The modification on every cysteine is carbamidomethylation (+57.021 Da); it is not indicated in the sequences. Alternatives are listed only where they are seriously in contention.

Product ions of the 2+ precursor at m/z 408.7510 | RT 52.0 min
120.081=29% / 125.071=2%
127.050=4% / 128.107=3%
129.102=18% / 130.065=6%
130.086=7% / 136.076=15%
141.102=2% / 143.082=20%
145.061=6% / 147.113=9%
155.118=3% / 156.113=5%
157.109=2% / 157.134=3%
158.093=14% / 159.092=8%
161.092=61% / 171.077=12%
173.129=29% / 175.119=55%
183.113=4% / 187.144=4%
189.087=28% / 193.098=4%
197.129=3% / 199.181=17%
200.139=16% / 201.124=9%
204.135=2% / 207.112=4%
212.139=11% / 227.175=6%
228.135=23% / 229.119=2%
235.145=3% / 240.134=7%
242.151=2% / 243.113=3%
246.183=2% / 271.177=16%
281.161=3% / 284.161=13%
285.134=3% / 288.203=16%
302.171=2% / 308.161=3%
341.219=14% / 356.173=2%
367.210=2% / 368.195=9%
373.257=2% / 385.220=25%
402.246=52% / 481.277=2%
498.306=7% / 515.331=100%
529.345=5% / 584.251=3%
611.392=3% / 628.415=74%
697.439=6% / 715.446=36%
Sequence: TSLINLR (firm)
Modified residues: none
Precursor error: +1.2 ppm
Bond coverage: 6 of 6
Protein match: Outer membrane protein beta-barrel domain-containing protein (TDE_1717, Q73LZ5)
Location: 95-101
Taxon: Treponema denticola
Neutral mass: 815.487 Da
Stretches of unproven order: none
Labelled peaks:
157.109,y1-H2O
158.093,y1-NH3
161.092,a2
171.077,b2-H2O
173.129,internal SL-CO
175.119,y1
183.113,internal SL-H2O
189.087,b2
199.181,internal LI-CO
200.139,internal IN-CO
201.124,internal SL
227.175,internal LI
228.135,internal IN
271.177,y2-NH3
284.161,b3-H2O
288.203,y2
302.171,b3
341.219,internal LIN
385.220,y3-NH3
402.246,y3
498.306,y4-NH3
515.331,y4
611.392,y5-NH3
628.415,y5
697.439,y6-H2O
715.446,y6

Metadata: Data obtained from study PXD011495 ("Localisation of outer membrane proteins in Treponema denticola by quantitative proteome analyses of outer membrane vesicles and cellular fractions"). The sample was sourced from Treponema denticola ATCC 35405. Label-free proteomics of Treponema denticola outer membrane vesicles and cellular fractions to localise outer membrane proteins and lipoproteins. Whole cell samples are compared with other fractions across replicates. The sample: strain: ATCC 35405. Enzyme used for proteolysis: trypsin. For these measurements the instrument was Q Exactive and fragmentation was done by HCD.